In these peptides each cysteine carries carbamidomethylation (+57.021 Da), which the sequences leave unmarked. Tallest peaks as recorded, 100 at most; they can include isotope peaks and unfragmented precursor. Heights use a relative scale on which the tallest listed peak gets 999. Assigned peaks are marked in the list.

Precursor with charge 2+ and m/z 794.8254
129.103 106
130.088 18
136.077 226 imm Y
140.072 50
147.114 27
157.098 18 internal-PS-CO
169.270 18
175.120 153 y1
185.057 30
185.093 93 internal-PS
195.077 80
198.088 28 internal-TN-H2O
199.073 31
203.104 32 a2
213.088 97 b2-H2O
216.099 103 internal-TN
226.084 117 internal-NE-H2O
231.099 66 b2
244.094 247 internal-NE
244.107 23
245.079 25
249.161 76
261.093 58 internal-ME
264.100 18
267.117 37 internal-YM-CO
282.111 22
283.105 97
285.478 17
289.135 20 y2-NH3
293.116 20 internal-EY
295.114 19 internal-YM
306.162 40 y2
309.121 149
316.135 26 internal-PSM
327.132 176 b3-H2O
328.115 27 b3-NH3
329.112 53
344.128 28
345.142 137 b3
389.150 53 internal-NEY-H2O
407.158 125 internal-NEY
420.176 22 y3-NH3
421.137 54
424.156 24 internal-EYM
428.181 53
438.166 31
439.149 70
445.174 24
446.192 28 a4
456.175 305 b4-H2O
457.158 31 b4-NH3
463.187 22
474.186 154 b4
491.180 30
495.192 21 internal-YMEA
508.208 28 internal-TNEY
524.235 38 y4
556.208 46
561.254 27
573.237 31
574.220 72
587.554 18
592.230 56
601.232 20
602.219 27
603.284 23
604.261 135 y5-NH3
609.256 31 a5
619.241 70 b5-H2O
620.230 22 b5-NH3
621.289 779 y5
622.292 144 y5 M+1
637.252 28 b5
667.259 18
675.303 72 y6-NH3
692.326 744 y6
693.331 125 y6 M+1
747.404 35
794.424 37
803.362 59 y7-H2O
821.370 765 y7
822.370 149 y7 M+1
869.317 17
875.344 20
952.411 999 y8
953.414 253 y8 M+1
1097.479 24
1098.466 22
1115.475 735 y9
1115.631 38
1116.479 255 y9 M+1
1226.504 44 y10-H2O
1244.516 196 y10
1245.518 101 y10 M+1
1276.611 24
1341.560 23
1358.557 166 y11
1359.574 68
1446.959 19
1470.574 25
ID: ETNEYMEAPSMMR (almost certain)
Modified residues: none | Theoretical neutral mass: 1587.6368 Da | Matched intensity: 82% | Cleavages seen: 10 of 12 | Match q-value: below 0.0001 | From protein: Rho GTPase-activating protein 190 isoform X1 (LOC113498072, A0A7E5VZJ4)

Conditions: Sample source (organism): Trichoplusia ni. Recorded for this sample: strain: High Five cells; material: purified recombinant human UBR4/KCMF1/CALM1 complex with copurified insect proteins; extract: HisTrap affinity and size-exclusion purification. The digesting enzyme was trypsin. Instrument = Orbitrap Exploris 480; fragmentation = HCD.